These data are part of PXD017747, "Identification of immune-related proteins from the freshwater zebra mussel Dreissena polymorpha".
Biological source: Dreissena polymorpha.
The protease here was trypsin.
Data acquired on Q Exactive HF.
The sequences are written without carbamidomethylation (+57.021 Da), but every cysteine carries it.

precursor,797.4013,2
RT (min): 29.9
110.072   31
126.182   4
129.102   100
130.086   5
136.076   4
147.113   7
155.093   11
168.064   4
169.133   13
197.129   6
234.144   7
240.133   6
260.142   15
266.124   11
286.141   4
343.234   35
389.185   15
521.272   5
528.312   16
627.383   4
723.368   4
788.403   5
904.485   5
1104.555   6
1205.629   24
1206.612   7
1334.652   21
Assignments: 147.113 y1+ | 343.234 y3+ | 528.312 y5+ | 627.383 y6+ | 904.485 y8+ | 1104.555 y10+ | 1334.652 y12+ | 260.142 b2+ | 389.185 b3+ | 129.102 y1-H2O+ | 130.086 y1-NH3+ | 723.368 y13-NH3++ | 788.403 prec-H2O++ | 169.133 int. PV-CO | 197.129 int. PV | 136.076 imm. Y
Candidate: MKETAENYVGQPVK
Confidence: 99%
Mods: none | Error: +0.8 ppm | Intensity explained: 70% | Backbone bonds with an ion: 8 of 13 | Source protein: Uncharacterized protein (DPMN_167084, A0A9D4EY43) | Position in protein: 176-189